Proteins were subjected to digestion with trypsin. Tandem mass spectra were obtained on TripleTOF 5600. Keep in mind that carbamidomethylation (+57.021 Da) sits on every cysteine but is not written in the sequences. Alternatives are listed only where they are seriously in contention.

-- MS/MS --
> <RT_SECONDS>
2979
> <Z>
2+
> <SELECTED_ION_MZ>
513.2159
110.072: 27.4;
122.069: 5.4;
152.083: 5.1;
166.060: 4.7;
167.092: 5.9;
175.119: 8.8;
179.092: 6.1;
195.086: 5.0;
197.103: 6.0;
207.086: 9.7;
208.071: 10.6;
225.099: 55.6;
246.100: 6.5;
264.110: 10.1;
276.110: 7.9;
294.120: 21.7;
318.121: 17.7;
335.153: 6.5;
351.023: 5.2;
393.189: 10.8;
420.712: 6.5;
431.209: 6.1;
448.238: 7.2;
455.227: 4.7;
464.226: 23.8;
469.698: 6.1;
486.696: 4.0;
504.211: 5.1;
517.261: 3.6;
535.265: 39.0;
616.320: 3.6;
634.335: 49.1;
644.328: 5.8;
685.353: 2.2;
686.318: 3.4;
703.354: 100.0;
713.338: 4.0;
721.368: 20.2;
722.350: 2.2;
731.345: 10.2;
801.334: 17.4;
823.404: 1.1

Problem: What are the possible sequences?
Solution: SHS[Phospho]VSLCR
Confidence in the match: 99%
Alternative assignments: none close

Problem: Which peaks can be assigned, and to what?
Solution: 110.07 -> Imm-H, 175.12 -> y1, 197.10 -> a2, 207.09 -> b2-H2O, 225.10 -> b2, 294.12 -> b3-H3PO4, 318.12 -> y2-NH3, 335.15 -> y2, 393.19 -> b4-H3PO4, 420.71 -> y7-H3PO4 2+, 431.21 -> y3-NH3, 448.24 -> y3, 464.23 -> precursor-H3PO4 2+, 469.70 -> y7 2+, 504.21 -> precursor-H2O 2+, 517.26 -> y4-H2O, 535.27 -> y4, 616.32 -> y5-H2O, 634.34 -> y5, 703.35 -> y6-H3PO4, 801.33 -> y6

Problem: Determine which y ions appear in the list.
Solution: y1, y2, y3, y4, y5, y6 and y7.